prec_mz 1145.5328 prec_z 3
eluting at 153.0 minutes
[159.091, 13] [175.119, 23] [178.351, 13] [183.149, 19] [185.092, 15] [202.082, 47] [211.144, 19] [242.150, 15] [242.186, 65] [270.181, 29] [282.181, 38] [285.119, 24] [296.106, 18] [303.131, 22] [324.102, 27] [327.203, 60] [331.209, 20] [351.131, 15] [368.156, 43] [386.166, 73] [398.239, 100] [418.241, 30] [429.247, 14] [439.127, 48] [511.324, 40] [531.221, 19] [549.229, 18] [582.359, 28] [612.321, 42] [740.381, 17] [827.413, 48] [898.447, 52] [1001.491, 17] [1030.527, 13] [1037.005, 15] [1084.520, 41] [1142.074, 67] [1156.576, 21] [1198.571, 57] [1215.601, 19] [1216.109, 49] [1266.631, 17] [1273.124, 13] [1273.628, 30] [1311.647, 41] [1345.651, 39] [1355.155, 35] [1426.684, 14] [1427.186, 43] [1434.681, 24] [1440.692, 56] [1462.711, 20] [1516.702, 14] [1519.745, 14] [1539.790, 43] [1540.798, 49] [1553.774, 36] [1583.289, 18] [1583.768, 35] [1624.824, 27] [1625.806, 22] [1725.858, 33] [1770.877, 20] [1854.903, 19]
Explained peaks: 175.119 -> y1 +R; 331.209 -> y3 +GV; 418.241 -> y4 +S; 612.321 -> y5 +H[Carbamidomethyl]; 740.381 -> y6 +Q; 827.413 -> y7 +S; 898.447 -> y8 +A; 1084.520 -> y9 +W; 1198.571 -> y10 +N; 1311.647 -> y11 +L; 1440.692 -> y12 +E; 1553.774 -> y13 +L; 1624.824 -> y14 +A; 1725.858 -> y15 +T; 1854.903 -> y16 +E; 1001.491 -> y17^2 +F; 1037.005 -> y18^2 +A; 1142.074 -> y20^2 +PL; 1215.601 -> y21^2 +F; 1273.124 -> y22^2 +D; 1434.681 -> y24^2 +C[Carbamidomethyl]Y; 202.082 -> b2 +SN; 303.131 -> b3 +T; 1345.651 -> y23-H2O^2; 285.119 -> b3-H2O; 386.166 -> b4-H2O; 549.229 -> b5-H2O; 183.149 -> int(PL-CO); 211.144 -> int(PL); 282.181 -> int(PLA); 296.106 -> int(YC[Carbamidomethyl]-CO); 324.102 -> int(YC[Carbamidomethyl]); 429.247 -> int(FPLA); 439.127 -> int(C[Carbamidomethyl]YD); 159.091 -> W immonium; 1216.109 -> y21^2 iso1; 1273.628 -> y22^2 iso1
Rank 1: SNTTYC[Carbamidomethyl]YDFPLAFETALELNWASQH[Carbamidomethyl]SGVR, high, 90%
Mods: carbamidomethylation on C6 and carbamidomethylation on H25
Error: +2.7 ppm
Cleavages seen: 23 of 28
Measured neutral mass: 3433.577 Da
Order not fixed by the main ion series: S1-N2, T4-Y5, C6-Y7, P10-L11, G27-V28

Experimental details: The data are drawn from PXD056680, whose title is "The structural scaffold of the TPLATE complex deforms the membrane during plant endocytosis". Organism(s): Arabidopsis thaliana. Purified TPLATE complex crosslinked with DSSO in solution, reduced, alkylated, Trypsin/LysC digested; nanoLC on 50 cm μPAC C18 column, Orbitrap Fusion Lumos data-dependent acquisition with stepped HCD. Peptides were produced with trypsin as the protease.